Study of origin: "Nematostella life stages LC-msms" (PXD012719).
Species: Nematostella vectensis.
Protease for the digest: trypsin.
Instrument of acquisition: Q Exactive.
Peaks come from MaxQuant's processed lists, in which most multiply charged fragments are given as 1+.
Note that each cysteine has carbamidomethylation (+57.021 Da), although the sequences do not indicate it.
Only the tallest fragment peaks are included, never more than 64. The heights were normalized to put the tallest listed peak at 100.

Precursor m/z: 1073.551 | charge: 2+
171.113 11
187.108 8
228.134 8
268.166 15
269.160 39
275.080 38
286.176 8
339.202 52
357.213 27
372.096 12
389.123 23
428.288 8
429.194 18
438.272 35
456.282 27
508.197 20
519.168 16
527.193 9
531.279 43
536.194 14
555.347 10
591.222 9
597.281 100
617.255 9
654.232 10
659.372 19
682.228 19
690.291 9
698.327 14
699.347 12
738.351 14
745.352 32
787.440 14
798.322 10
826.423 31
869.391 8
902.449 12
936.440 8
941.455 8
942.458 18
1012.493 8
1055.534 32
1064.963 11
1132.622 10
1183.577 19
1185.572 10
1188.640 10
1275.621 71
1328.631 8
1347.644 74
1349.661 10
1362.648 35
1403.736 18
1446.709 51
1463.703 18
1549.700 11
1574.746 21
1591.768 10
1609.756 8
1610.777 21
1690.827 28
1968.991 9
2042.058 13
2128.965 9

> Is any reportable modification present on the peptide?
No modification to report.

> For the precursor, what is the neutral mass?
The neutral mass is 2145.087 Da, from (m/z − 1.00728) × 2.

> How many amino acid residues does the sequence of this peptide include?
21 amino acid residues.

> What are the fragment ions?
531.279	y(6)
659.372	y(7)
902.449	y(9)
1275.621	y(12)
1362.648	y(13)
1463.703	y(14)
1591.768	y(15)
1690.827	y(16)
171.113	b(2)
357.213	b(4)
456.282	b(5)
555.347	b(6)
1574.746	y(15)-NH3
339.202	b(4)-H2O
438.272	b(5)-H2O
428.288	a(5)
268.166	int VSV-H2O
286.176	int VSV
617.255	int PFEDQ
745.352	int PFEDQK

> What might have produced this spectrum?
VAVSVVQTSPFEDQKPGTSGL
Confidence: 99%

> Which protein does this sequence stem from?
phosphoglucomutase (alpha-D-glucose-1,6-bisphosphate-dependent) (NEMVEDRAFT_v1g235307, A7SDH5), residues 2 to 22.

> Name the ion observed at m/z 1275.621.
Identity of m/z 1275.621: y(12) - the last 12 residues (PFEDQKPGTSGL), charge 1+.

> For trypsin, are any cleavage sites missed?
None present.